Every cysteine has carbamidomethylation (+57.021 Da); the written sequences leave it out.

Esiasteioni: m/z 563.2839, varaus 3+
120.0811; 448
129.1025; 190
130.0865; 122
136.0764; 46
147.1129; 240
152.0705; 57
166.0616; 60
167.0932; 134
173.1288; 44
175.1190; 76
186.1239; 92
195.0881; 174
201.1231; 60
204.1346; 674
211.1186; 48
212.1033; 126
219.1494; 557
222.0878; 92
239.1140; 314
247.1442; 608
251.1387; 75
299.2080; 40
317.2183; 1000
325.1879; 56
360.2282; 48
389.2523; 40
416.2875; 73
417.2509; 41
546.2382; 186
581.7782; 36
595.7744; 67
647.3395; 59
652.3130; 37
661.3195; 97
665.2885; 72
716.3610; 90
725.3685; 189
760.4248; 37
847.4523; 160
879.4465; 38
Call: THPNIEGVSNLEVIK with a calcium ion in place of two protons (+37.947 Da) (unlocalised)
Assignment confidence: tentative
Could also be: -
Neutral mass: 1686.830 Da
Ion assignments:
129.1025	y(1)-H2O
130.0865	y(1)-NH3
147.1129	y(1)
211.1186	a(2)
239.1140	b(2)
665.2885	b(12)^2
716.3610	y(13)-H2O^2
725.3685	y(13)^2

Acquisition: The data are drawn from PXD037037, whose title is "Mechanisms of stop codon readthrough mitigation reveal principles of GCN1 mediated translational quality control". Species in the dataset: Caenorhabditis elegans and Homo sapiens. Proteolysis: trypsin. Fragmentation by HCD; spectra measured on Q Exactive HF.